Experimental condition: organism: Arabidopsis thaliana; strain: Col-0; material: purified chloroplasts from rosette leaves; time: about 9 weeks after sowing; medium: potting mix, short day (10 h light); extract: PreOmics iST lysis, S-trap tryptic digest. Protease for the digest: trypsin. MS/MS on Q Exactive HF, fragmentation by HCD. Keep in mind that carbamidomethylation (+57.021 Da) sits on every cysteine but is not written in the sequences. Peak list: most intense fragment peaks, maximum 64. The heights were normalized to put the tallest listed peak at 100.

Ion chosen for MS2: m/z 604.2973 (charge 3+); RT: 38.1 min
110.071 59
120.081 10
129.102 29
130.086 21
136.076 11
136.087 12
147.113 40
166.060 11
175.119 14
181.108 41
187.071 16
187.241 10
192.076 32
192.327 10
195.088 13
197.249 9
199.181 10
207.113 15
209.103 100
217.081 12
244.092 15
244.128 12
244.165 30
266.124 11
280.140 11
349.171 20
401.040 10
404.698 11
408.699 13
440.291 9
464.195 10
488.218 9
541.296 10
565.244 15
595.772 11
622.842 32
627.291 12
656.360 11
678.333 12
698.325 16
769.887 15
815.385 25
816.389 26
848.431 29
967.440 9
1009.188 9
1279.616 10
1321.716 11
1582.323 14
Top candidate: AHASM(+15.99)LAHQGLITDSDK
Probability correct: 99%
Modified residues: oxidation on M5 | Chemical formula: C75H123N23O27S | Calculated monoisotopic mass: 1809.8679 Da | Mass error: +1.2 ppm
Peak annotations: Imm-H 110.071; y1-18 129.102; y1-17 130.086; y1 147.113; a2 181.108; b2 209.103; internal-TD 217.081; y2-18 244.128; internal-HQ 266.124; b3 280.140; y3 349.171; y4 464.195; y5 565.244; b6 627.291; y6 678.333; b7 698.325; y8 848.431